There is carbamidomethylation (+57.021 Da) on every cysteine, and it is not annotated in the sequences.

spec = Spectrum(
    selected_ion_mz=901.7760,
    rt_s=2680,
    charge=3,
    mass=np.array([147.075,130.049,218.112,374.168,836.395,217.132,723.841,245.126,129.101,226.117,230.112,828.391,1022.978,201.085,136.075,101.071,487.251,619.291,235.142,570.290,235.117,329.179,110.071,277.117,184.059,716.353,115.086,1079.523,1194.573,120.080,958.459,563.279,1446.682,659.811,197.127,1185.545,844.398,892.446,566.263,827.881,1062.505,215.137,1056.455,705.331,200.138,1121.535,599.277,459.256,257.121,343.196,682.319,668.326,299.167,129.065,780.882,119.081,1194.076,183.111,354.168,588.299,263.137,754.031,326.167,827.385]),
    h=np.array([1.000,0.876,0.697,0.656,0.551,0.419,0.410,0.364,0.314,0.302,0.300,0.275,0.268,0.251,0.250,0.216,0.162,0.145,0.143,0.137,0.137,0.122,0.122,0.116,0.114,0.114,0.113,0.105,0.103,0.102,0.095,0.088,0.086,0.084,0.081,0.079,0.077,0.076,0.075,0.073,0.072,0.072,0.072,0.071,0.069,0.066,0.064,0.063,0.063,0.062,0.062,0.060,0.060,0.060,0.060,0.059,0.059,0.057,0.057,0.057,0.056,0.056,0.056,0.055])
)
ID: VYKGDQHPHGAQQPQPFEITQVAQ
Probability: 99%
PTMs: none | Chemical formula: C120H179N35O37 | Mass error: -5.2 ppm | Bond coverage: 13 of 23 | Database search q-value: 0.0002 | Source protein: Large ribosomal subunit protein uL13 (rplM, Q53874) | Position in protein: 124-147 | Precursor neutral mass: 2702.306 Da | Order not shown by the fragments: V1-Y2, K3-D5, Q6-H7, P8-H9, G10-Q12, P14-Q15, P16-F17, T20-Q21
Matched peaks: Q immonium 101.071, H immonium 110.071, F immonium 120.080, y1-18 129.065, y1-17 130.049, Y immonium 136.075, y1 147.075, internal IT-18 197.127, y2-17 201.085, internal IT 215.137, y2 218.112, internal QP 226.117, internal TQ 230.112, internal HP 235.117, a2 235.142, b2-18 245.126, internal QQ 257.121, b2 263.137, internal FE 277.117, y3-18 299.167, internal TQV 329.179, internal ITQ 343.196, internal PFE 374.168, internal PFEI 487.251, b5 563.279, internal PFEIT 588.299, internal PQPFE 599.277, internal PHGAQQ 619.291, b12(2+) 659.811, internal PFEITQ 716.353, b13(2+) 723.841, b15-18(2+) 827.385, b15-17(2+) 827.881, b7 828.391, b15(2+) 836.395, b17(2+) 958.459, b18(2+) 1022.978, b9 1062.505, b19(2+) 1079.523, b20-17(2+) 1121.535, b21-17(2+) 1185.545, b21(2+) 1194.076, b21(2+) M+1 1194.573, b13 1446.682

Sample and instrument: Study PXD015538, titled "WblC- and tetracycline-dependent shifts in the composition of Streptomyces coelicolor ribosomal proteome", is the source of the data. organism=Streptomyces coelicolor A3(2). Protease for the digest: trypsin. The measurements used Q Exactive as the mass spectrometer and HCD for fragmentation.